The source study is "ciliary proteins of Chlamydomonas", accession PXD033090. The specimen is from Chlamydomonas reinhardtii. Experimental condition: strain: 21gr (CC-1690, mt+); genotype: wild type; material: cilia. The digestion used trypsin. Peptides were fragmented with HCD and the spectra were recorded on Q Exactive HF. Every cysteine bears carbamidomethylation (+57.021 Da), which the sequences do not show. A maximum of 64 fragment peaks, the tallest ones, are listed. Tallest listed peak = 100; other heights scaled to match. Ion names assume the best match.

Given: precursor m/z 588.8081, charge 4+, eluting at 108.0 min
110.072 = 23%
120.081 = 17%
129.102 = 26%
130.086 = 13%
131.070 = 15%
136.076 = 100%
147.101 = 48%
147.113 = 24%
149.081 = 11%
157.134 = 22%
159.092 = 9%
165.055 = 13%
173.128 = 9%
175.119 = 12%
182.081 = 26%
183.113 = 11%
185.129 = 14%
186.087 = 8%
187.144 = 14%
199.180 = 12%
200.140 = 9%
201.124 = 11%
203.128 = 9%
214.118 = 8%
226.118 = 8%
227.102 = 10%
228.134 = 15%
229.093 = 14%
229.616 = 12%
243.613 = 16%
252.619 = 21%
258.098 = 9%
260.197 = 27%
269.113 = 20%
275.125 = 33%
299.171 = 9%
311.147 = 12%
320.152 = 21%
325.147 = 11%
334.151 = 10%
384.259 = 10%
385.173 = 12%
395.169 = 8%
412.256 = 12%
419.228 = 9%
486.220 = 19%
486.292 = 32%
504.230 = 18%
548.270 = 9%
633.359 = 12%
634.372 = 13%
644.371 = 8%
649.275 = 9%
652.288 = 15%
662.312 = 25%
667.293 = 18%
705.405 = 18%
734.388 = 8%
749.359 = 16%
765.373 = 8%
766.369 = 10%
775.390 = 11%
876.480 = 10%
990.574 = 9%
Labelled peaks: 110.072 -> imm(H) | 120.081 -> imm(F) | 129.102 -> y1-H2O | 130.086 -> y1-NH3 | 136.076 -> imm(Y) | 147.113 -> y1 | 157.134 -> int AL-CO | 185.129 -> int AL | 186.087 -> int NA | 200.140 -> int NL-CO | 214.118 -> int VN | 227.102 -> int PE | 228.134 -> int NL | 229.093 -> int NN | 243.613 -> b4-H2O^2+ | 252.619 -> b4^2+ | 260.197 -> y2 | 275.125 -> b2 | 299.171 -> int LNA | 325.147 -> b5-H2O^2+ | 334.151 -> b5^2+ | 385.173 -> b3-H2O | 486.220 -> b4-H2O | 486.292 -> y4 | 504.230 -> b4 | 633.359 -> y5 | 667.293 -> b5 | 766.369 -> b6 | 876.480 -> y7
Best candidate: HHQTYVNNLNAALDKFPELK
Est. probability: 0.90
PTMs: none | Elemental formula: C106H162N30O31 | Calculated monoisotopic mass: 2351.2022 Da | Precursor error: +0.5 ppm | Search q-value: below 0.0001 | From protein: Superoxide dismutase [Mn], mitochondrial (SODA, Q42684) | Protein positions: 31-50 | Neutral mass: 2351.203 Da